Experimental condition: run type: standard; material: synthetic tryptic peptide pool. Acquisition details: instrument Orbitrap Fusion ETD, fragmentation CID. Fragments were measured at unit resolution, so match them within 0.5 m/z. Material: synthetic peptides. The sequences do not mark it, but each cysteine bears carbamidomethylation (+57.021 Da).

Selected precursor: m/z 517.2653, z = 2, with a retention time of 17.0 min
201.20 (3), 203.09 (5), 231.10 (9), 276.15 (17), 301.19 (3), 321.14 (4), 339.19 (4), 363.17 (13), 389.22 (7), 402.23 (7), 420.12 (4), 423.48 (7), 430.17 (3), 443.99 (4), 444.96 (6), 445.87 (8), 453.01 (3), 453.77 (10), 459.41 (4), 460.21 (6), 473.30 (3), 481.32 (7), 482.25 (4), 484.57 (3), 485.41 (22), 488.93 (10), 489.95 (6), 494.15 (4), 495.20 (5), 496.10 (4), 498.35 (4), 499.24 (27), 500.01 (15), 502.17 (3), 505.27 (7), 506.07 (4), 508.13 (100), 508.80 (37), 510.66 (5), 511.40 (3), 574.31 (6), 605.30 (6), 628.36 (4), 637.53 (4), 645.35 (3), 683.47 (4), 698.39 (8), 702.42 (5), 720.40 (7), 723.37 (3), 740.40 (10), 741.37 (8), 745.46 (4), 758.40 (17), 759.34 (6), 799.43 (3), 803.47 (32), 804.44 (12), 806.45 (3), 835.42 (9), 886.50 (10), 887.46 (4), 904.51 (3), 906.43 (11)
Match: TETQNALKE
P(correct): 0.99
Modified residues: none
Chemical formula: C42H72N12O18
Monoisotopic mass: 1032.5088 Da
Backbone bonds with an ion: 5 of 8
Measured neutral mass: 1032.516 Da
Termini: one end was not made by the enzyme
Order not fixed by the main ion series: T1-E2, Q4-A6
Assignments: 276.15 (y2) | 389.22 (y3) | 702.42 (y6) | 803.47 (y7) | 231.10 (b2) | 645.35 (b6) | 758.40 (b7) | 886.50 (b8) | 628.36 (b6-NH3) | 740.40 (b7-H2O) | 203.09 (a2) | 508.13 (parent-H2O^2) | 759.34 (b7 iso1) | 804.44 (y7 iso1) | 887.46 (b8 iso1)